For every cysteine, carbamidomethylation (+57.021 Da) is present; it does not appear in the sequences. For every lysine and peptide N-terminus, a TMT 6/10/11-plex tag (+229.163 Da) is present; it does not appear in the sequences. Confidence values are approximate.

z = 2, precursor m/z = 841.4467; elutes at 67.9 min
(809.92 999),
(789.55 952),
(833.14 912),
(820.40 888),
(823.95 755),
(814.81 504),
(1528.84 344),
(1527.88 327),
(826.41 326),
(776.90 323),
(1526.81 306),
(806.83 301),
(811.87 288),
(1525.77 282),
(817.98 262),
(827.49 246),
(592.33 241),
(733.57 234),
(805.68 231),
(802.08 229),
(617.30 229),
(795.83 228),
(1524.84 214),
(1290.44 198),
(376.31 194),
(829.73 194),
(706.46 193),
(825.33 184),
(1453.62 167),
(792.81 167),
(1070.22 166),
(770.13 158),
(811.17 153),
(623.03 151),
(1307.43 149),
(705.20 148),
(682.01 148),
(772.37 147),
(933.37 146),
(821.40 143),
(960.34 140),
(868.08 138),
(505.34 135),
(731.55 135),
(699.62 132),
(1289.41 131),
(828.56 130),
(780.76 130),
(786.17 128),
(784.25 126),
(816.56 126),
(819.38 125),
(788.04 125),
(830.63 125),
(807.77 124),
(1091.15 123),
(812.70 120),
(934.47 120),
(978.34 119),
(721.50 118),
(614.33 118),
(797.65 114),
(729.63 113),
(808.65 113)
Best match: YGYNSYLSEK - highly likely, 90%
Mods: only the fixed ones
Backbone bonds with an ion: 3 of 9
Source protein: Polypeptide N-acetylgalactosaminyltransferase 17 (GALNT17, Q6IS24)
Location: 118-127
Protein's organism: Homo sapiens
Residues the ladder does not order: Y1-L7
Peak annotations:
| m/z | ion |
|---|---|
| 592.33 | y3 |
| 376.31 | y1 |
| 505.34 | y2 |

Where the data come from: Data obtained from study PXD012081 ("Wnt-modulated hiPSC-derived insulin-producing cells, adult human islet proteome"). The sample was taken from Homo sapiens. Conditions of this sample: run type: fraction series; material: hiPSC-derived pancreatic endocrine cells and adult pancreatic islets (mixed in TMT pool); extract: basic pH reversed-phase peptide fraction. Protease for the digest: trypsin. Spectra from Orbitrap Fusion, fragmentation method CID. Fragments were measured at unit resolution, so match them within 0.5 m/z.